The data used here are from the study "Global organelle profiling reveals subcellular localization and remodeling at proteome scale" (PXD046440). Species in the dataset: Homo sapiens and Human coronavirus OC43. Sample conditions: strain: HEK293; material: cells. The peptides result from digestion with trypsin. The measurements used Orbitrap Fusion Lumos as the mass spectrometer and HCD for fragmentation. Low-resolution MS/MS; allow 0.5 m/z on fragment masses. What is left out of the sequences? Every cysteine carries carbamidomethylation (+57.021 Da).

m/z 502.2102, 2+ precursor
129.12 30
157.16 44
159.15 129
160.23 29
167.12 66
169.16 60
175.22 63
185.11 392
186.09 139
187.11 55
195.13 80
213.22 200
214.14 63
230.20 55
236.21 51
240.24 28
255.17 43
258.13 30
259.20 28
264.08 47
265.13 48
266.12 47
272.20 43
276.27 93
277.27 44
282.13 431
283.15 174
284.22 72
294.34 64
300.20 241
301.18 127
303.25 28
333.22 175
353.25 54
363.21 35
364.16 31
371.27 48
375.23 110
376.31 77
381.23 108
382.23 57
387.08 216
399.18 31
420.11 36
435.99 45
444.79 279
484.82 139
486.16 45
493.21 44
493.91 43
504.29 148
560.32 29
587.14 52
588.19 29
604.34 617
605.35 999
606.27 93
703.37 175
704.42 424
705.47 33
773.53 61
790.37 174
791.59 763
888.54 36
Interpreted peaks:
236.21,y(2)
333.22,y(3)
420.11,y(4)
606.27,y(6)
703.37,y(7)
301.18,b(3)
169.16,b(2)-NH3
381.23,b(4)-NH3
493.21,precursor-H2O 2+
Top candidate: GQDPVSSPCG (prob. 90%)
Chemical formula: C39H62N12O17S
Precursor mass error: -1.8 ppm
Explained intensity: 11%
Bonds covered: 5 of 9
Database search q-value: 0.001
Protein match: Chloride channel CLIC-like protein 1 (CLCC1, Q96S66)
Location: 542-551
Taxon: Homo sapiens
Observed mass: 1002.406 Da
Order taken from the database: G1-D3, V5-S6, C9-G10